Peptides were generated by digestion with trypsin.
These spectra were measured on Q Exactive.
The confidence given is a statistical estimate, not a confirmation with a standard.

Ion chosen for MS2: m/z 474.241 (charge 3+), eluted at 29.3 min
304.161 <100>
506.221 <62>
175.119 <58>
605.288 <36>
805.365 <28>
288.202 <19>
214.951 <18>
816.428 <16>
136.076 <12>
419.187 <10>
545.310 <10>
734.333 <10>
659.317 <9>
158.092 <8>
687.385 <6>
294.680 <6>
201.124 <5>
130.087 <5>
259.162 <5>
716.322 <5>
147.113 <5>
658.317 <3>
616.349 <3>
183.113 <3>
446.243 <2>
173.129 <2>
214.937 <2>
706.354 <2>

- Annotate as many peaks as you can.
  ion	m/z
y1	175.119
y2	304.161
y3	419.187
y4	506.221
y5	605.288
y6	734.333
y7	805.365
b4	446.243
b5	545.310
b6	616.349
b7	687.385
b8	816.428
y1-NH3	158.092
y6-H2O	716.322

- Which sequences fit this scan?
  IKGM[Oxidation]VAAEVSDER
Probability correct: 0.99
Runners-up: none close

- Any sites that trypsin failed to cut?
  Yes, 1; the enzyme did not cut after K2.

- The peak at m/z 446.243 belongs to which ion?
  The signal at m/z 446.243 is annotated b4: the first 4 residues (IKGM), charge 1+.

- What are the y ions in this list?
  y1, y2, y3, y4, y5, y6 and y7.

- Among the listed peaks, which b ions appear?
  b4, b5, b6, b7 and b8.